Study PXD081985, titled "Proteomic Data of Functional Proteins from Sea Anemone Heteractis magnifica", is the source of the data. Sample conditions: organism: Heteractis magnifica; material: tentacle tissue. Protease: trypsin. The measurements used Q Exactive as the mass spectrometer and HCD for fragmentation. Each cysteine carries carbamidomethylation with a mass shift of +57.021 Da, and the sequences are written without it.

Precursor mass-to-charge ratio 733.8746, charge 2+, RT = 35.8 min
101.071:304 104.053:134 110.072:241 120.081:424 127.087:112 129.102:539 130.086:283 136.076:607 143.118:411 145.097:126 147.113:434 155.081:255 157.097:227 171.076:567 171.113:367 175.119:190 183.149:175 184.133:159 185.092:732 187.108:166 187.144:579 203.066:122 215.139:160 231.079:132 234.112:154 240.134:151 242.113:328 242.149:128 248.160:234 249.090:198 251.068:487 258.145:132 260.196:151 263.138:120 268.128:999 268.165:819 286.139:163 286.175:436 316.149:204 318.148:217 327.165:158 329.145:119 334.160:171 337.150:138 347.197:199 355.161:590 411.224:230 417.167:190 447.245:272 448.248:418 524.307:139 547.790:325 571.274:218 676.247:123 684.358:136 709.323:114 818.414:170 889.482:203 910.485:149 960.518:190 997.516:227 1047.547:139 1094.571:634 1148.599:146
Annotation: 147.113 y1; 260.196 y2; 889.482 y8; 960.518 y9; 1047.547 y10; 1148.599 y11; 171.113 b2; 318.148 b3; 129.102 y1-H2O; 130.086 y1-NH3; 143.118 a2; 101.071 imm(Q); 104.053 imm(M)
Ranking:
1) GIM[Oxidation]TSAGEAMLQIK via the M+1 peak: fairly high, 95%
Formula: C61H108N16O21S2; Matched intensity: 20%; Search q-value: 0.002; Order not fixed by the main ion series: G1-I2, G7-Q12